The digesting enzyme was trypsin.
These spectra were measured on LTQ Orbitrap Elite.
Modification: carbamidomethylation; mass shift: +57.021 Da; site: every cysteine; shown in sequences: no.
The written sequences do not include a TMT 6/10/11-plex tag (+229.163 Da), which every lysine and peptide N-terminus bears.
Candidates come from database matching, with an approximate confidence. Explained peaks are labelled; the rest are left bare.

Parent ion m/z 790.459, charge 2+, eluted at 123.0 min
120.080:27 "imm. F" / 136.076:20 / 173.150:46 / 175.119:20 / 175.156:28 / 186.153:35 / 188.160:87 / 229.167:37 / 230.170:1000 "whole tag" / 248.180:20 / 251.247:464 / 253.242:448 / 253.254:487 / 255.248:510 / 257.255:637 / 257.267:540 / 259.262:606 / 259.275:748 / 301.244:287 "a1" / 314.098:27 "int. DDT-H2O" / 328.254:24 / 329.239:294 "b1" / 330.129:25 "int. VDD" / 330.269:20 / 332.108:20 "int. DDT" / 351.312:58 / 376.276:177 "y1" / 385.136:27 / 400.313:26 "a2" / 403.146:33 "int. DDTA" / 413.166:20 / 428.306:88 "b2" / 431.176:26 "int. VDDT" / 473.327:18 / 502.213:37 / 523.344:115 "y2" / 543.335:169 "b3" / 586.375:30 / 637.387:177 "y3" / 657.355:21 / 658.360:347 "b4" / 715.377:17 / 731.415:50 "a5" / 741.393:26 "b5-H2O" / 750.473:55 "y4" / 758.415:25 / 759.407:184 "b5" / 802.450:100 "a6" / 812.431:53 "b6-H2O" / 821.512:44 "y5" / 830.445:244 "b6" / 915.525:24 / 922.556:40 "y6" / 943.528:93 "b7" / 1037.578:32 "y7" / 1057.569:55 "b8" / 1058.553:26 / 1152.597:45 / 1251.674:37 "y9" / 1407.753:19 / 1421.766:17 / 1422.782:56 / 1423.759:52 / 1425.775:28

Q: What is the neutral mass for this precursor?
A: 1578.903 Da, found by subtracting 1.00728 from the m/z and multiplying the difference by 2.

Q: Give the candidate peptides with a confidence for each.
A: VVDDTAINFK (confident)